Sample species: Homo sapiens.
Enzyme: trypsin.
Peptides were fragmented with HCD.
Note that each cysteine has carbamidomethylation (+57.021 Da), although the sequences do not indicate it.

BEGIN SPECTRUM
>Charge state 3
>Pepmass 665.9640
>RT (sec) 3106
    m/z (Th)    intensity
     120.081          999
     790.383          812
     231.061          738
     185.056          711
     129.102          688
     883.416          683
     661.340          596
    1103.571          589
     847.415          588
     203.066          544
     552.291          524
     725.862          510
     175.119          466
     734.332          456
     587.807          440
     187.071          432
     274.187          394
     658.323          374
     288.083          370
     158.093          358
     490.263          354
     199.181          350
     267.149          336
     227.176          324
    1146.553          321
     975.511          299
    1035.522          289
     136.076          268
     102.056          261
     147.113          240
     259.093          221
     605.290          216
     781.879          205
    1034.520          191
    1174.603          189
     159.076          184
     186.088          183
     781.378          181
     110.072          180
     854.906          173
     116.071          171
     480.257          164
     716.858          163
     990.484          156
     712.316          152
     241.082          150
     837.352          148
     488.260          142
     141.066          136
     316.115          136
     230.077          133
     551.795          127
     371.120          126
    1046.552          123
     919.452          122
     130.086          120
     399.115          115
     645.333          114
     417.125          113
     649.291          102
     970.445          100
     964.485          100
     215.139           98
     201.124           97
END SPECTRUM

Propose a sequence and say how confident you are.
DDGEEEFAGAKLEDSEVR [high]

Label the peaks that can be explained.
[(175.119, "y1 +R"), (274.187, "y2 +V"), (490.263, "y4 +SE"), (605.290, "y5 +D"), (734.332, "y6 +E"), (847.415, "y7 +L"), (975.511, "y8 +K"), (488.260, "y8++"), (1046.552, "y9 +A"), (1103.571, "y10 +G"), (552.291, "y10++"), (1174.603, "y11 +A"), (587.807, "y11++"), (661.340, "y12++ +F"), (725.862, "y13++ +E"), (790.383, "y14++ +E"), (854.906, "y15++ +E"), (883.416, "y16++ +G"), (231.061, "b2 +DD"), (288.083, "b3 +G"), (417.125, "b4 +E"), (158.093, "y1-NH3"), (716.858, "y13-H2O++"), (781.378, "y14-H2O++"), (399.115, "b4-H2O"), (203.066, "a2"), (159.076, "internal-GE-CO"), (187.071, "internal-GE"), (241.082, "internal-EE-H2O"), (259.093, "internal-EE"), (316.115, "internal-GEE"), (102.056, "E immonium"), (120.081, "F immonium"), (781.879, "y14-H2O++ isotope")]

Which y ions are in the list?
y1, y2, y4, y5, y6, y7, y8, y9, y10, y11, y12, y13, y14, y15 and y16.